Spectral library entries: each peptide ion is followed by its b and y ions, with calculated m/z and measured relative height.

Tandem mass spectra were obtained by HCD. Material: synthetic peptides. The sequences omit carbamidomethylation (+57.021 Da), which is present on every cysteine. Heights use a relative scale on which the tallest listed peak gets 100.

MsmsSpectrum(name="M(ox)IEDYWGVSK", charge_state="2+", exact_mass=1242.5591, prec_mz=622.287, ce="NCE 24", masses=[147.113, 234.145, 261.127, 333.213, 390.169, 390.235, 492.227, 505.196, 576.314, 668.260, 739.377, 854.404, 911.360, 983.447, 1010.429, 1096.531], heights=[3, 23, 31, 3, 16, 18, 1, 7, 14, 4, 13, 35, 3, 100, 7, 9], annotation=["y1+", "y2+", "b2+", "y3+", "b3+", "y4+", "y8++", "b4+", "y5+", "b5+", "y6+", "y7+", "b7+", "y8+", "b8+", "y9+"])

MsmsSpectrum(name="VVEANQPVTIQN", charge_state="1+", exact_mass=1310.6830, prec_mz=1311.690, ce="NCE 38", masses=[133.061, 199.144, 261.119, 328.187, 374.203, 399.224, 475.251, 513.267, 641.325, 671.372, 738.378], heights=[4, 100, 36, 73, 6, 31, 3, 26, 30, 8, 6], annotation=["y1+", "b2+", "y2+", "b3+", "y3+", "b4+", "y4+", "b5+", "b6+", "y6+", "b7+"])

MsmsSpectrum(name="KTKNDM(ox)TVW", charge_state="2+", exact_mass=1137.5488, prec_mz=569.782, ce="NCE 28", masses=[205.097, 230.150, 304.166, 358.245, 405.213, 418.203, 467.737, 552.249, 587.315, 734.350, 835.398, 909.413, 934.466, 1010.461], heights=[100, 10, 27, 5, 2, 20, 75, 10, 12, 12, 25, 5, 62, 10], annotation=["y1+", "b2+", "y2+", "b3+", "y3+", "b7++", "b8++", "y4+", "b5+", "b6+", "b7+", "y7+", "b8+", "y8+"])

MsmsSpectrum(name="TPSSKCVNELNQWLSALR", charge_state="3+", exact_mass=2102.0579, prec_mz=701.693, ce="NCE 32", masses=[175.119, 199.108, 286.140, 288.203, 331.152, 359.240, 373.172, 437.708, 446.272, 501.267, 502.229, 558.771, 559.356, 615.793, 661.297, 679.822, 745.436, 760.366, 772.862, 873.494, 909.470, 952.986, 987.537, 1003.451, 1100.621, 1116.535, 1230.578, 1358.637], heights=[12, 12, 2, 6, 1, 11, 2, 6, 67, 4, 20, 12, 100, 9, 3, 13, 84, 9, 4, 36, 5, 7, 61, 19, 9, 9, 5, 2], annotation=["y1+", "b2+", "b3+", "y2+", "b6++", "y3+", "b4+", "b8++", "y4+", "b5+", "b9++", "b10++", "y5+", "b11++", "b6+", "b12++", "y6+", "b7+", "b13++", "y7+", "y15++", "y16++", "y8+", "b9+", "y9+", "b10+", "b11+", "b12+"])

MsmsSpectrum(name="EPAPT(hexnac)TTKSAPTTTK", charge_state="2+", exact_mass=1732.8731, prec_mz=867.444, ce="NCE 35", masses=[147.113, 227.103, 248.160, 298.140, 349.208, 518.288, 547.309, 618.346, 705.378, 833.473, 934.520, 1035.568], heights=[32, 18, 55, 10, 33, 17, 100, 38, 82, 50, 50, 58], annotation=["y1+", "b2+", "y2+", "b3+", "y3+", "y10++", "y5+", "y6+", "y7+", "y8+", "y9+", "y10+"])

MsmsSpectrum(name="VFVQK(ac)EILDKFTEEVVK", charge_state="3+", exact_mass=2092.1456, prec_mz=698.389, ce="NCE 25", masses=[247.144, 346.213, 490.277, 547.790, 604.332, 660.874, 704.383, 725.395, 773.419, 810.448, 851.451, 874.477, 874.959, 924.012, 924.493, 997.546], heights=[24, 3, 2, 3, 3, 2, 2, 4, 2, 18, 2, 38, 14, 100, 38, 23], annotation=["b2+", "b3+", "y8++", "y9++", "y10++", "y11++", "y6+", "y12++", "b6+", "y13++", "y7+", "y14++", "b14++", "y15++", "b15++", "y16++"])

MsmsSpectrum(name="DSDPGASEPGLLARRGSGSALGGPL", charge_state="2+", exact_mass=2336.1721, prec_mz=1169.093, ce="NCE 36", masses=[229.155, 286.176, 543.205, 789.957, 1010.550, 1111.580], heights=[5, 1, 1, 21, 100, 5], annotation=["y2+", "y3+", "b6+", "y17++", "y22++", "y24++"])

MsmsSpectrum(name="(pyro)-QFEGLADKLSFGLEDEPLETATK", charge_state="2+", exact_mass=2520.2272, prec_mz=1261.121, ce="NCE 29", masses=[248.160, 319.198, 388.150, 420.245, 445.172, 558.256, 629.293, 759.425, 888.467, 889.465, 946.978, 982.497, 985.499, 1003.494, 1072.531, 1132.071, 1132.537, 1245.621, 1302.642, 1449.711, 1536.743, 1633.774, 1649.827], heights=[55, 31, 18, 65, 86, 88, 49, 87, 100, 88, 35, 33, 97, 32, 44, 28, 52, 25, 100, 49, 97, 40, 54], annotation=["y2+", "y3+", "b3+", "y4+", "b4+", "b5+", "b6+", "y7+", "y8+", "y16++", "y17++", "y18++", "b9+", "y9+", "b10+", "y21++", "y10+", "y11+", "y12+", "y13+", "y14+", "b15+", "y15+"])